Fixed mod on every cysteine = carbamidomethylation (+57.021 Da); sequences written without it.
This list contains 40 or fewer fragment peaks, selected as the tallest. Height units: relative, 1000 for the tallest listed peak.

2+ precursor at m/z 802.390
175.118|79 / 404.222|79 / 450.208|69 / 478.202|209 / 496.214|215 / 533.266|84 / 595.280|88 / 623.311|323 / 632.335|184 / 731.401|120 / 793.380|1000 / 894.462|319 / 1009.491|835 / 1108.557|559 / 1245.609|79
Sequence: EAGTHVDYVVEQTR
Confidence: 99%
Also possible: -
Mods: none; Calculated mass: 1602.7638 Da; Intensity explained: 98%; Backbone bonds with an ion: 9 of 13; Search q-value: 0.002; Precursor neutral mass: 1602.765 Da
Annotated peaks:
175.118  y1
404.222  y3
478.202  b5-H2O
496.214  b5
533.266  y4
595.280  b6
623.311  y10++
632.335  y5
731.401  y6
793.380  precursor-H2O++
894.462  y7
1009.491  y8
1108.557  y9
1245.609  y10

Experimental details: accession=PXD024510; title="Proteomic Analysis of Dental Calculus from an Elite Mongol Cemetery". Dental calculus demineralised and proteins extracted by SP3 modified for calculus, trypsin digestion; nanoLC on C18 HSS T3 column, Q Exactive or Q Exactive HF, data-dependent top-12 HCD. Conditions of this sample: organism: Homo sapiens; material: dental calculus (archaeological); extract: SP3 protein extraction, trypsin digest. Peptides were generated by digestion with trypsin.